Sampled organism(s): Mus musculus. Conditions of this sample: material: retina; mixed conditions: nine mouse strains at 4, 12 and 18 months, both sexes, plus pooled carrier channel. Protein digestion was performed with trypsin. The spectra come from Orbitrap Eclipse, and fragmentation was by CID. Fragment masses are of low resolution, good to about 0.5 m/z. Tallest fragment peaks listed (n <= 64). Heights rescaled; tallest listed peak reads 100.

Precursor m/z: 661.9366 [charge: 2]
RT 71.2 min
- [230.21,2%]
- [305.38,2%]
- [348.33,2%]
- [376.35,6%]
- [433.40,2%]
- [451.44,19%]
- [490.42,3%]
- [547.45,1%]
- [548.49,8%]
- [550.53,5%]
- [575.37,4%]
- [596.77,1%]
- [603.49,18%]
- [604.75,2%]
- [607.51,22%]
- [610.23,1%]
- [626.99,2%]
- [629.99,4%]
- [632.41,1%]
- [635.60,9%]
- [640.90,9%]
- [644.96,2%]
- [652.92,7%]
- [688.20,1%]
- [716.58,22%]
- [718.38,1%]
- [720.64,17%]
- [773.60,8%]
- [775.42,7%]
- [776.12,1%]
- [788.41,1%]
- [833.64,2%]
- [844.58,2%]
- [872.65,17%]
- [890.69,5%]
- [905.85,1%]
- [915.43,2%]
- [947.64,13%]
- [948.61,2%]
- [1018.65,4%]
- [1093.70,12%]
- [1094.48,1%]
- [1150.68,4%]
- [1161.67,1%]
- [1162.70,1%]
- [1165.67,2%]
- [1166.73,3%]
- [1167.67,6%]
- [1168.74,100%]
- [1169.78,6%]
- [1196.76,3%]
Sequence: (tmtpro)-AGGIIGVK(tmtpro) (prob. 99%)
Modifications: a TMTpro tag on the N-terminus and a TMTpro tag on K8 | Calculated mass: 1321.8579 Da | Matched intensity: 43% | Bond coverage: 7 of 7 | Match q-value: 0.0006 | Precursor neutral mass: 1321.859 Da | Residues whose order the peaks leave open: none
Annotated peaks:
348.33 a1+
376.35 b1+
451.44 y1+
490.42 b3+
550.53 y2+
603.49 b4+
607.51 y3+
716.58 b5+
720.64 y4+
773.60 b6+
833.64 y5+
844.58 a7+
872.65 b7+
890.69 y6+
947.64 y7+
948.61 y7+ isotope